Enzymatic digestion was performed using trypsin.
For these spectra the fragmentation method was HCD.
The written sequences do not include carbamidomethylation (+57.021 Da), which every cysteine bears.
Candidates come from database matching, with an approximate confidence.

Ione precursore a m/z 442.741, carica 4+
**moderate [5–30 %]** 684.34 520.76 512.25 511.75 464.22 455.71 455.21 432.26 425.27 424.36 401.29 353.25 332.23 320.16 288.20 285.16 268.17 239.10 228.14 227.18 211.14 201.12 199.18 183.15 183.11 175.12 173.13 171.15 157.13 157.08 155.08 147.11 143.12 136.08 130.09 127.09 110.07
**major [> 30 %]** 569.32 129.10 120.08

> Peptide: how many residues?
Length: 15 residues.

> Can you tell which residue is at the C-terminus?
K, that is, lysine.

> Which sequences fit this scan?
LGPLFSLLNEN(deam)HREK, probability 0.98

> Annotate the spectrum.
* 110.07 = immonium H
* 120.08 = immonium F
* 127.09 = int. GP-CO
* 129.10 = y1-H2O
* 130.09 = y1-NH3
* 143.12 = a2
* 147.11 = y1
* 155.08 = int. GP
* 173.13 = int. SL-CO
* 183.11 = int. SL-H2O
* 183.15 = int. PL-CO
* 199.18 = int. LL-CO
* 201.12 = int. SL
* 211.14 = int. PL
* 227.18 = int. LL
* 228.14 = int. LN
* 268.17 = b3
* 285.16 = y4^2+
* 432.26 = y3
* 455.21 = y7-H2O^2+
* 455.71 = y7-NH3^2+
* 464.22 = y7^2+
* 511.75 = y8-H2O^2+
* 512.25 = y8-NH3^2+
* 520.76 = y8^2+
* 569.32 = y4
* 684.34 = y5

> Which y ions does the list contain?
y1, y3, y4, y5, y7 and y8.

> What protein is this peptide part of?
26S proteasome non-ATPase regulatory subunit 5 (PSMD5, Q16401), residues 46 to 60.

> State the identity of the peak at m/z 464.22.
m/z 464.22 is labelled y7^2+, which refers to the last 7 residues (NENHREK), charge 2+.